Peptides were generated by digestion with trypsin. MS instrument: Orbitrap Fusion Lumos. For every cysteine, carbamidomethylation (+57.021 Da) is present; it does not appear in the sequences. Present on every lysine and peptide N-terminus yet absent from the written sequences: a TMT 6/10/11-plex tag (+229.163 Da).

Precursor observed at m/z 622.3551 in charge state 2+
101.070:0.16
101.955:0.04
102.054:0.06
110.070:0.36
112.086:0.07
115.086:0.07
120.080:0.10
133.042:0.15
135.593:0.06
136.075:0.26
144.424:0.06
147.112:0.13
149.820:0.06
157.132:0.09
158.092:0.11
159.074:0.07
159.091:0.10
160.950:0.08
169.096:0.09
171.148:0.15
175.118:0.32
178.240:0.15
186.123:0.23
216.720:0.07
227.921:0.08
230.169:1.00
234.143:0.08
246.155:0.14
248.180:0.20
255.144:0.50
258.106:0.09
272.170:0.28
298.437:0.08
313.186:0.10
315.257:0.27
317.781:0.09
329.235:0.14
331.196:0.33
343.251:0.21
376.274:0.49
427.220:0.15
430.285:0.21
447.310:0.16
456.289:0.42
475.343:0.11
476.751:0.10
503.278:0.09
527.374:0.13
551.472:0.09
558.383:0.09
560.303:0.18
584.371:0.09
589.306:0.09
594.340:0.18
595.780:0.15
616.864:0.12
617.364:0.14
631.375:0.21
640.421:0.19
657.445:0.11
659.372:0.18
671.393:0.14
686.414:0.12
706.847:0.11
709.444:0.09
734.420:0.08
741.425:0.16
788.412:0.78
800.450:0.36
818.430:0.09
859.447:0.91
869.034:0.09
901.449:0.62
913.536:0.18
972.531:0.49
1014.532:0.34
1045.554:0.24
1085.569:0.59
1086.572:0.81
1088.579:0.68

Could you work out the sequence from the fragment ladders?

The neutral mass of the precursor (m/z 622.3551, 2+) is 1242.696 Da.

y fragments, read from the C-terminus, starting with one water and one proton (19.018):
y1 175.118: +156.100 = R
y2 272.170: +97.052 = P
y4 456.289: +184.119 = a gap that may be A + L/I (this step gives no order)
y? 741.425: +285.136 = a gap that may be E + R, or V + W (this step gives no order)
y? 901.449: +160.024 = C(+57.02)
What is left from the last y ion to MH+: 342.25 = L/I with the terminal +229.16

Starting from a proton (1.007), the b series reads from the N-terminus:
b1 343.251: +342.244 = L/I with the terminal +229.16
b2 503.278: +160.027 = C(+57.02)
b3 560.303: +57.025 = G
b4 659.372: +99.069 = V
b5 788.412: +129.040 = E
b6 859.447: +71.035 = A
b7 972.531: +113.084 = L/I
Last b ion to MH+ minus water: 253.16 = a gap that may be P + R (this step gives no order)

It matches LCGVEALPR, which is 1242.696 Da by calculation. The mass differences alone cannot distinguish L from I.

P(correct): 99%
Annotated peaks: immonium E at 102.05; immonium R-NH3 at 112.09; immonium C(cam) at 133.04; y1-NH3 at 158.09; y1 at 175.12; intact tag at 230.17; y2-NH3 at 255.14; y2 at 272.17; a1 at 315.26; b1 at 343.25; y4 at 456.29; b2 at 503.28; b3 at 560.30; a4 at 631.38; b4 at 659.37; y7 at 741.43; b5 at 788.41; b6 at 859.45; y8 at 901.45; b7 at 972.53